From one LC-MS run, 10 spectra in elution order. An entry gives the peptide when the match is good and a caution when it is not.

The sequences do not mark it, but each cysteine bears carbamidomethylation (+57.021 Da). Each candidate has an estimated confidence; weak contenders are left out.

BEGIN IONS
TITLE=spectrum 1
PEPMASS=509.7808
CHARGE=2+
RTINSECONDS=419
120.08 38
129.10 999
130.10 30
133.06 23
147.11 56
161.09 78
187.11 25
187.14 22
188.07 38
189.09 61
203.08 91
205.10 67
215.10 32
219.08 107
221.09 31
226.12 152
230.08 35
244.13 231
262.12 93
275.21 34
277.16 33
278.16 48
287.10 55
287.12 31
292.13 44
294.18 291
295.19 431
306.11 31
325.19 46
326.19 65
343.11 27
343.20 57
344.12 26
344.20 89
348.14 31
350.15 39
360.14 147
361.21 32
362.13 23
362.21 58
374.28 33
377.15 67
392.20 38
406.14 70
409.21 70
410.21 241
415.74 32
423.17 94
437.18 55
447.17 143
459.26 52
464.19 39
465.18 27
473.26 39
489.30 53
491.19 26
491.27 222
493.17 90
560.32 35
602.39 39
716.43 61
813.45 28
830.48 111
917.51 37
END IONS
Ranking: {"TSNNIDVKK": "strong"}
Formula: C42H75N13O16
Theoretical neutral mass: 1017.5455 Da
Matched intensity: 30%
Bonds covered: 8 of 8
Measured neutral mass: 1017.547 Da
Fragment annotation:
y1 147.11
y2 275.21
y3 374.28
y4 489.30
y5 602.39
y6 716.43
y7 830.48
y7++ 415.74
y8 917.51
y8++ 459.26
b2 189.09
y1-H2O 129.10
y7-NH3 813.45
a2 161.09

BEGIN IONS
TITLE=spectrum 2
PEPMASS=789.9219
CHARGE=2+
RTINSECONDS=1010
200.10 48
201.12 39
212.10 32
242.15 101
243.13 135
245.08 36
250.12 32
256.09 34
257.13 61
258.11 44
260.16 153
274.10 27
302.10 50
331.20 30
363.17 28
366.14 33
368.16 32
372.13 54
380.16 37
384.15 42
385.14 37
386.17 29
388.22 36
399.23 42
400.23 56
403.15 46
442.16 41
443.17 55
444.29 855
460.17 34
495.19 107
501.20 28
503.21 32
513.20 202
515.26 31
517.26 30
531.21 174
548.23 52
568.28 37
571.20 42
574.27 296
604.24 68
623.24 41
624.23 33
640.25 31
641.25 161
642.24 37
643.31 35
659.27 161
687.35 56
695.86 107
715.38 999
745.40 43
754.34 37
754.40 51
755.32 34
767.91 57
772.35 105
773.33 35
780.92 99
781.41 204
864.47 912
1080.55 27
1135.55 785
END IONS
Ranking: {"LTAGRTDPAHDVRVA": "strong"}
Formula: C66H111N23O22
Theoretical neutral mass: 1577.8274 Da
Matched intensity: 56%
Bonds covered: 5 of 14
Measured neutral mass: 1577.829 Da
Fragment annotation:
y4 444.29
y8 864.47
y10 1080.55
b7 715.38
b11 1135.55
b11++ 568.28
b13++ 695.86
b14++ 745.40
b13-NH3++ 687.35
precursor-H2O++ 780.92
precursor-NH3++ 781.41

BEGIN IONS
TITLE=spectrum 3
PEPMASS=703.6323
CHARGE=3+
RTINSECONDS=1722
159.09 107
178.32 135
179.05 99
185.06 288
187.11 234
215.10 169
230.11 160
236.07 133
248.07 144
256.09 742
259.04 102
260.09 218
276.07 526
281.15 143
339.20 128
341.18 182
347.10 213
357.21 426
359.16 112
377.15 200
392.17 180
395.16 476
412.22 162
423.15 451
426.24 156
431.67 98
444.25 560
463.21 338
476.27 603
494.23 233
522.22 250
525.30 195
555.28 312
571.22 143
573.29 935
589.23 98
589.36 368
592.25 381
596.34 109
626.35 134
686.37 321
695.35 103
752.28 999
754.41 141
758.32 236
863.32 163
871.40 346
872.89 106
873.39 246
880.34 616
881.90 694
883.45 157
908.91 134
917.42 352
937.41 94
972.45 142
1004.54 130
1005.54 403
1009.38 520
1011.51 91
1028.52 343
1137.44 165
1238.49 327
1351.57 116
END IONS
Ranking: {"DCAPDKAITQEQCEARGC": "very strong"}
Formula: C81H133N27O33S3
Theoretical neutral mass: 2107.8721 Da
Matched intensity: 47%
Bonds covered: 13 of 17
Measured neutral mass: 2107.875 Da
Fragment annotation:
y1 179.05
y2 236.07
y3 392.17
y4 463.21
y5 592.25
y6 752.28
y7 880.34
y8 1009.38
y9 1137.44
y10 1238.49
y11 1351.57
y15++ 881.90
y16++ 917.42
b2 276.07
b3 347.10
b7 758.32
b8 871.40
b9 972.45
b16++ 937.41
y7-NH3 863.32
y7-H2O++ 431.67
y15-H2O++ 872.89
y15-NH3++ 873.39
y16-NH3++ 908.91
a2 248.07
int(TQ) 230.11
int(PDK) 341.18
int(TQE) 359.16
int(APDK) 412.22
int(PDKAI) 525.30
int(PDKAIT) 626.35

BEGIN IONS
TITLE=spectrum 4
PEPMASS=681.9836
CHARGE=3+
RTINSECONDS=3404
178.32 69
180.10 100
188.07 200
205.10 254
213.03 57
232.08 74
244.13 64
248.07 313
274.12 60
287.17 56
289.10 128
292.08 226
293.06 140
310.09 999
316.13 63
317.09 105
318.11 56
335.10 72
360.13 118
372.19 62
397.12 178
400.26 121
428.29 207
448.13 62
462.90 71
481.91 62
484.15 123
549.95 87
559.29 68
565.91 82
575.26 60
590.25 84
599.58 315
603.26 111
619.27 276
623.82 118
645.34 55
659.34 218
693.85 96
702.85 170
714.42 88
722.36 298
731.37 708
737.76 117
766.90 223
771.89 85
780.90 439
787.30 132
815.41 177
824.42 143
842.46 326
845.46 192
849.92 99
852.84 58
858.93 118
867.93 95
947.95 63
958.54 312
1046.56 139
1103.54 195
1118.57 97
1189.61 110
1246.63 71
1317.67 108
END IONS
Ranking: {"GTKIKDAMICAGASGVSSCM": "very strong"}
Formula: C81H142N24O29S4
Theoretical neutral mass: 2042.9257 Da
Matched intensity: 63%
Bonds covered: 15 of 19
Measured neutral mass: 2042.929 Da
Fragment annotation:
y2 310.09
y3 397.12
y4 484.15
b3 287.17
b4 400.26
b7 714.42
b8 845.46
b9 958.54
b10 1118.57
b11 1189.61
b12 1246.63
b12++ 623.82
b13 1317.67
b13++ 659.34
b14++ 702.85
b15++ 731.37
b16++ 780.90
b17++ 824.42
b18++ 867.93
b19++ 947.95
y2-H2O 292.08
b14-H2O++ 693.85
b15-H2O++ 722.36
b16-H2O++ 771.89
b17-H2O++ 815.41
b18-H2O++ 858.93
int(CA) 232.08
int(KD) 244.13
int(SC) 248.07
int(IC) 274.12
int(CAG) 289.10
int(SSC-H2O) 317.09
int(DAM) 318.11
int(SSC) 335.10
int(CAGA) 360.13

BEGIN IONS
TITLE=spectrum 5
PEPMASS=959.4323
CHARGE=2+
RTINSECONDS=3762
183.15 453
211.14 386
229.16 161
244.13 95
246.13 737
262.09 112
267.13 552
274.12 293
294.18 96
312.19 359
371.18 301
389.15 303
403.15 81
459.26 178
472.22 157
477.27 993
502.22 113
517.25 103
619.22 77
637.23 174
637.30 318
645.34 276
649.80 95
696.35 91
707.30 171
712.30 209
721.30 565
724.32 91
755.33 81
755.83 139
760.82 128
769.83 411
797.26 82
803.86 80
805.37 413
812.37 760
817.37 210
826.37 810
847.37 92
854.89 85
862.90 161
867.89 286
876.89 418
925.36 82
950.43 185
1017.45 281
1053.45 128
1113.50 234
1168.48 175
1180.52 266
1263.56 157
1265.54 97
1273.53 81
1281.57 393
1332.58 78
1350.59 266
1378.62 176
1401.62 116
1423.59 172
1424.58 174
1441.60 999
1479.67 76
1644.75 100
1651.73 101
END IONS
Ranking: {"CIDKKCPDYTCPITF": "very strong"}
Formula: C83H128N20O26S3
Theoretical neutral mass: 1916.8471 Da
Matched intensity: 79%
Bonds covered: 12 of 14
Measured neutral mass: 1916.850 Da
Fragment annotation:
y2 267.13
y4 477.27
y5 637.30
y9 1113.50
y10 1273.53
y11 1401.62
y13 1644.75
b2 274.12
b3 389.15
b4 517.25
b5 645.34
b6 805.37
b8 1017.45
b9 1180.52
b10 1281.57
b11 1441.60
b11++ 721.30
b12++ 769.83
b13 1651.73
b13++ 826.37
b14++ 876.89
y4-H2O 459.26
b10-H2O 1263.56
b11-H2O 1423.59
b11-NH3 1424.58
b11-H2O++ 712.30
b12-H2O++ 760.82
b13-H2O++ 817.37
b14-H2O++ 867.89
a2 246.13
precursor-H2O++ 950.43
int(PI-CO) 183.15
int(PI) 211.14
int(DK) 244.13
int(TC) 262.09
int(PIT-H2O) 294.18
int(PIT) 312.19
int(CPI) 371.18
int(TCPI) 472.22
int(PDYTC) 637.23

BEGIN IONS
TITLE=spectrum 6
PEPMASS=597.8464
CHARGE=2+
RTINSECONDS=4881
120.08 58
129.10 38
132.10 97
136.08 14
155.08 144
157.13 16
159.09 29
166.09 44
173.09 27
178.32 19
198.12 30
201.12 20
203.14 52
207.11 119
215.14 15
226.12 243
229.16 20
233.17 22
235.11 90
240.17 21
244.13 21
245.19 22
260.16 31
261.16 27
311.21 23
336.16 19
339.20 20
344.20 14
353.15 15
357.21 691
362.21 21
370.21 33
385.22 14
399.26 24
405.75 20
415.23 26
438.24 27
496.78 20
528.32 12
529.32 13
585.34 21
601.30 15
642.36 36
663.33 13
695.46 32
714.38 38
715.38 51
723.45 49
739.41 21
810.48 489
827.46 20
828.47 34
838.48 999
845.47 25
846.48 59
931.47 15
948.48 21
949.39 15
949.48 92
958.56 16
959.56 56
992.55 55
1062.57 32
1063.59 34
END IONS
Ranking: {"DIRVTGPVPGAL": "very strong"}
Formula: C53H91N15O16
Theoretical neutral mass: 1193.6768 Da
Matched intensity: 68%
Bonds covered: 8 of 11
Measured neutral mass: 1193.678 Da
Fragment annotation:
y1 132.10
y2 203.14
y3 260.16
y4 357.21
b3 385.22
b5 585.34
b6 642.36
b7 739.41
b7++ 370.21
b8 838.48
b10 992.55
b10++ 496.78
b11 1063.59
y4-H2O 339.20
a2 201.12
a8 810.48
int(GP) 155.08
int(PGA) 226.12

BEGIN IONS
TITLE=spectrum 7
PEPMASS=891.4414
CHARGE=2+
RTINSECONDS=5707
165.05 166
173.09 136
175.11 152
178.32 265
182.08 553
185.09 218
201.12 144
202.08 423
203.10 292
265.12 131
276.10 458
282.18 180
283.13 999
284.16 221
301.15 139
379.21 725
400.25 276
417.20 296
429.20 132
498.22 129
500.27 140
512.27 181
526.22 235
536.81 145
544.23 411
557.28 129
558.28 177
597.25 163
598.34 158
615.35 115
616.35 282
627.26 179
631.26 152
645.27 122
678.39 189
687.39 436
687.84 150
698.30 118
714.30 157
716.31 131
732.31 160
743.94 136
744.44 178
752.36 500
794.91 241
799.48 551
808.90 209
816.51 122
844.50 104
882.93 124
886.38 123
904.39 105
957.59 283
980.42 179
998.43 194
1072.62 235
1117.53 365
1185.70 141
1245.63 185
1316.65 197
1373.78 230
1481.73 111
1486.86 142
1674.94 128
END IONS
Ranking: {"SNVTDEMRIAKEEIF": "strong"}
Formula: C76H124N20O27S
Theoretical neutral mass: 1780.8665 Da
Matched intensity: 15%
Bonds covered: 7 of 14
Measured neutral mass: 1780.868 Da
Fragment annotation:
y12 1481.73
b2 202.08
b3 301.15
b10 1117.53
b11 1245.63
b12++ 687.84
b13++ 752.36
b14++ 808.90
precursor-NH3++ 882.93

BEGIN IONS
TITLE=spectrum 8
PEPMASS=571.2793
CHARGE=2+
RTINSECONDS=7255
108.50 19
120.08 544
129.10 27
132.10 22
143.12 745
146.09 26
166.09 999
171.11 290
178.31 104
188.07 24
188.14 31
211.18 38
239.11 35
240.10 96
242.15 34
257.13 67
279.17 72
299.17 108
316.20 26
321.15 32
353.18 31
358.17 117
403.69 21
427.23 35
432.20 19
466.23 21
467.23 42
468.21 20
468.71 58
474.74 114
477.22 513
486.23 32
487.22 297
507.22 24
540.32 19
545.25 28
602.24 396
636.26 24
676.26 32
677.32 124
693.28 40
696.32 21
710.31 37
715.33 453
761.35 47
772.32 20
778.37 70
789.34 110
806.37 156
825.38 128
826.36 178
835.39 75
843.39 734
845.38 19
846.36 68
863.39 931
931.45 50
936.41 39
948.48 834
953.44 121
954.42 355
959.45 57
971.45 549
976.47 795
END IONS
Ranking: {"GLQQLDEGLF with a sodium ion in place of a proton (+21.982 Da) (unlocalised)": "strong"}
Measured neutral mass: 1140.544 Da
Fragment annotation:
y1 166.09
y2 279.17
y5 602.24
y6 715.33
y7 843.39
y8 971.45
b2 171.11
b3 299.17
b4 427.23
b5 540.32
b6 677.32
b7 806.37
b8 863.39
b9 976.47
y7-H2O 825.38
y7-NH3 826.36
y8-H2O 953.44
y8-NH3 954.42
b7-NH3 789.34
b8-H2O 845.38
b8-NH3 846.36
b9-NH3 959.45
a2 143.12
a7 778.37
a8 835.39
a9 948.48
int(LQ) 242.15
int(QQ) 257.13
int(QQLD[Cation:Na]) 507.22
Imm-F 120.08

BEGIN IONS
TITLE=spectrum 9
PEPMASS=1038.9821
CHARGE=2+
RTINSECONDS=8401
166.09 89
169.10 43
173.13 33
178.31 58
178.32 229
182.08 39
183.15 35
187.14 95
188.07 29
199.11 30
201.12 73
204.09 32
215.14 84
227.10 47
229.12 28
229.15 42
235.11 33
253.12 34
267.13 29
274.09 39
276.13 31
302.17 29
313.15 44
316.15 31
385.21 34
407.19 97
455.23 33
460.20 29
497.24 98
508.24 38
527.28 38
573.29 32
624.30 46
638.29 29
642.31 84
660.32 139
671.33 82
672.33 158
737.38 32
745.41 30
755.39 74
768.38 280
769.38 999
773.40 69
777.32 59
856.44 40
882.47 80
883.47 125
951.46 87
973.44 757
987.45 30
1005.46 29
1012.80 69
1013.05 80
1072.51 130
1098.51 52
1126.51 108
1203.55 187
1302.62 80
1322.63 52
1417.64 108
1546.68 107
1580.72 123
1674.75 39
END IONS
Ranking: unknown
Measured neutral mass: 2075.950 Da

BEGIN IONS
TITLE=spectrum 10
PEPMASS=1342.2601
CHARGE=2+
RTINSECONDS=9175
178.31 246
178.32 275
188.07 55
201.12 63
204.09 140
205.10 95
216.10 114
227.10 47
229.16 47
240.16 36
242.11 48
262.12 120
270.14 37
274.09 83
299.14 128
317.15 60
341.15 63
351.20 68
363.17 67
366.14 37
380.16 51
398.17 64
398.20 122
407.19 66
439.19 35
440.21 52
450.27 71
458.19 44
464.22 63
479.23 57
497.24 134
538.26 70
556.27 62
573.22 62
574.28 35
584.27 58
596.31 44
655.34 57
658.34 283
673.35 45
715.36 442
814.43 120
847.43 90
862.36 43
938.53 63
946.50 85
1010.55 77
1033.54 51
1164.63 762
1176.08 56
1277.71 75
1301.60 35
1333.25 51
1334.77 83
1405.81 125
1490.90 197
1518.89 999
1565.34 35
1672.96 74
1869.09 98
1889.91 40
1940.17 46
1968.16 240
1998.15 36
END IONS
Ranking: {"LVTEELPRPSLVALPGPVVGPGAN[Deamidated]VSL as its M+1 isotope": "strong"}
Formula: C122H204N30O37
Theoretical neutral mass: 2681.5004 Da
Matched intensity: 57%
Bonds covered: 9 of 26
Measured neutral mass: 2682.506 Da (M+1 peak)
Fragment annotation:
y7 658.34
y8 715.36
y9 814.43
y11 1010.55
y13 1164.63
y14 1277.71
y21 1998.15
b8 938.53
b12 1334.77
b13 1405.81
b14 1518.89
b16 1672.96
b18 1869.09
b19 1968.16
y2-H2O 201.12
a14 1490.90
a19 1940.17
precursor-NH3++ 1333.25
int(PGAN[Deamidated]) 341.15
int(PGPV) 351.20
int(PGAN[Deamidated]V) 440.21
int(PGPVV) 450.27

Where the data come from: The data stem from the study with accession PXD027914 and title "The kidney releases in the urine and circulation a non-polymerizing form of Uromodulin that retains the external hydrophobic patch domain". The sample was obtained from Homo sapiens. Protease used: chymotrypsin. Fragmentation | HCD.